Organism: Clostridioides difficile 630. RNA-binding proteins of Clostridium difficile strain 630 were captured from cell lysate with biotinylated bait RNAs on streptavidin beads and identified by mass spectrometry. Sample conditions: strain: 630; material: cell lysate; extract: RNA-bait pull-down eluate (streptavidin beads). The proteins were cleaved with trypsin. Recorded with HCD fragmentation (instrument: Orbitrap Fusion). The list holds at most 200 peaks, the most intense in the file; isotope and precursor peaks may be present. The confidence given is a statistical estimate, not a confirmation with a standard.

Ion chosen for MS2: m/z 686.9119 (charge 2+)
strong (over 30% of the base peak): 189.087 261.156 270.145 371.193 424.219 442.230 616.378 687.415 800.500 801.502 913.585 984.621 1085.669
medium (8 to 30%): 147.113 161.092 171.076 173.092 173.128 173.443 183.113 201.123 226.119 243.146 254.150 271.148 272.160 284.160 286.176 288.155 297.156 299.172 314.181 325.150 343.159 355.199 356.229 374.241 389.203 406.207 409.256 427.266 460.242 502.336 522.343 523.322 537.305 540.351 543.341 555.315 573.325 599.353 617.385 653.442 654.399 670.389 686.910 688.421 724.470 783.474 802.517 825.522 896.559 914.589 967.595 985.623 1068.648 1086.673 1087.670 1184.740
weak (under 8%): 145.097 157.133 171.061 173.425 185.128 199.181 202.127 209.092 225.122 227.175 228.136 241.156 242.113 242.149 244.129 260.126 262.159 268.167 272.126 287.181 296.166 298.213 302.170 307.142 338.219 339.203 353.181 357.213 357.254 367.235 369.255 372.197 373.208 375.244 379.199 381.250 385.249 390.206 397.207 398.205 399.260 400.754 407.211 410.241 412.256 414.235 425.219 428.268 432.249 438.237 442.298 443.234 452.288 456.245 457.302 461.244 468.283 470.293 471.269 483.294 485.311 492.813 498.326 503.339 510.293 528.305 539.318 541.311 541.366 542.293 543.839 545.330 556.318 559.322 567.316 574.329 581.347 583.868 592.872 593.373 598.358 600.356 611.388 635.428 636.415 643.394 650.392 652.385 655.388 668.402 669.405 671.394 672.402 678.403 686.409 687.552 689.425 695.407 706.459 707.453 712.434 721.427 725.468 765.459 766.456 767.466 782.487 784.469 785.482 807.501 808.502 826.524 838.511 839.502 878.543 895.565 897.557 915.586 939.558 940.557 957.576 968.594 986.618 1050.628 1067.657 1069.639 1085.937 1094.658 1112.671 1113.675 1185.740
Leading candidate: STVTALLANKLNK - very high, 99%
Modifications: none | Elemental formula: C60H109N17O19 | Calculated monoisotopic mass: 1371.8086 Da | Matched intensity: 66% | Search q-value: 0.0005 | Protein's organism: Clostridioides difficile | Observed mass: 1371.809 Da | Stretches of unproven order: L7-A8
Assignments:
147.113,y1
261.156,y2
374.241,y3
502.336,y4
616.378,y5
800.500,y7
400.754,y7²⁺
913.585,y8
984.621,y9
492.813,y9²⁺
1085.669,y10
543.341,y10²⁺
1184.740,y11
592.872,y11²⁺
643.394,y12²⁺
189.087,b2
288.155,b3
389.203,b4
460.242,b5
573.325,b6
1112.671,b11
243.146,y2-H2O
244.129,y2-NH3
356.229,y3-H2O
357.213,y3-NH3
485.311,y4-NH3
599.353,y5-NH3
670.389,y6-NH3
783.474,y7-NH3
896.559,y8-NH3
967.595,y9-NH3
1067.657,y10-H2O
1068.648,y10-NH3
583.868,y11-H2O²⁺
171.076,b2-H2O
270.145,b3-H2O
371.193,b4-H2O
442.230,b5-H2O
555.315,b6-H2O
668.402,b7-H2O
1094.658,b11-H2O
161.092,a2
432.249,a5
545.330,a6
678.403,prec-NH3²⁺
686.910,prec²⁺
145.097,int TA-CO
157.133,int AL-CO
173.092,int TA
173.128,int TV-CO
183.113,int TV-H2O
185.128,int AL
199.181,int LL-CO
201.123,int TV
227.175,int LL
228.136,int LN
254.150,int VTA-H2O
268.167,int TAL-H2O
272.160,int VTA
284.160,int TVT-H2O
286.176,int TAL
298.213,int ALL
299.172,int LAN
302.170,int TVT
314.181,int ANK
373.208,int TVTA
399.260,int TALL
412.256,int LLAN
427.266,int LANK
202.127,int TV+i
262.159,y2+i
271.148,b3-H2O+i
287.181,int TAL+i
372.197,b4-H2O+i
375.244,y3+i
390.206,b4+i
428.268,int LANK+i
443.234,b5-H2O+i
461.244,b5+i
503.339,y4+i
543.839,y10²⁺+i
556.318,b6-H2O+i
574.329,b6+i
593.373,y11²⁺+i
600.356,y5-NH3+i
617.385,y5+i
671.394,y6-NH3+i
801.502,y7+i
897.557,y8-NH3+i
914.589,y8+i
915.586,y8+2i
968.594,y9-NH3+i
985.623,y9+i
986.618,y9+2i
1086.673,y10+i
1087.670,y10+2i
1113.675,b11+i
1185.740,y11+i